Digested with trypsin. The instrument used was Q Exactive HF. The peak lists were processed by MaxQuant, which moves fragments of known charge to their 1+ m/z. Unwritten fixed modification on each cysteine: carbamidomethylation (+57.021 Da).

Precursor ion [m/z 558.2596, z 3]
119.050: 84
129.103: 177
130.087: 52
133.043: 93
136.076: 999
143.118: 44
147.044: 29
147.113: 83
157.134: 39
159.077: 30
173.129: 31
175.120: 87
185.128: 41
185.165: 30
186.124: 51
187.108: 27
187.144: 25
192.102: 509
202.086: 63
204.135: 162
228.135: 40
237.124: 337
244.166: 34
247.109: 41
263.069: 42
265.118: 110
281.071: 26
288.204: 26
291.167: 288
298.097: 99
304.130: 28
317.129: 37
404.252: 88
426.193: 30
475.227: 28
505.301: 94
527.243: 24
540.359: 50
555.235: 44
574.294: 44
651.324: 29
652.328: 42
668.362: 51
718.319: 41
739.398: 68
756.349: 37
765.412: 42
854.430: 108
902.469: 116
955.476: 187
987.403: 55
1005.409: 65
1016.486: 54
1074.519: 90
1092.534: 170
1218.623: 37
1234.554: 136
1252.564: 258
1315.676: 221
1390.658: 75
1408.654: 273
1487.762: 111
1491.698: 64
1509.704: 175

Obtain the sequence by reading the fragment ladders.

Neutral mass 1671.757 Da (precursor m/z 558.2596, 3+).

y ladder, read from the C-terminal end, beginning with water plus a proton (19.018):
y1 147.113: +128.095 = K
y2 204.135: +57.022 = G
y3 291.167: +87.032 = S
y4 404.252: +113.085 = L/I
y5 505.301: +101.049 = T
y6 668.362: +163.061 = Y
y7 739.398: +71.036 = A
y8 854.430: +115.032 = D
y9 955.476: +101.046 = T
y10 1092.534: +137.058 = H
y11 1252.564: +160.030 = C(+57.02)
y(n) 1408.654: +156.090 = maybe R, or G + V; order not shown
y(n) 1509.704: +101.050 = T
Remainder from the last y ion to MH+: 163.06 = Y

The b ions, taken from the N-terminus, build up from a proton (1.007):
b2 265.118: +264.111 = maybe T + Y; order not shown
b(n) 1005.409: +740.291 = a gap that this step does not resolve

Combined: YT{156.090}CHTDAYTLSGK. These steps give only the mass of each gap. L is written for L/I.

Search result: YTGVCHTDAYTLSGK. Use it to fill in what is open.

Gap 156.090 -> GV (156.090)
Calculated mass 1671.756 Da; observed 1671.757 Da.

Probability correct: 99%
Assignments: y(1)-H2O = 129.103, y(1)-NH3 = 130.087, Imm-C(cam) = 133.043, Imm-Y = 136.076, y(1) = 147.113, internal TG = 159.077, y(2)-H2O = 186.124, y(2)-NH3 = 187.108, y(2) = 204.135, a(2) = 237.124, b(2)-H2O = 247.109, b(2) = 265.118, y(3) = 291.167, internal CH = 298.097, b(3)-H2O = 304.130, internal GVC = 317.129, y(4) = 404.252, y(5) = 505.301, y(6) = 668.362, y(7) = 739.398, y(8) = 854.430, y(9) = 955.476, b(9)-H2O = 987.403, b(9) = 1005.409, y(10)-H2O = 1074.519, y(10) = 1092.534, y(11)-H2O = 1234.554, y(11) = 1252.564, y(13) = 1408.654, y(14)-H2O = 1491.698, y(14) = 1509.704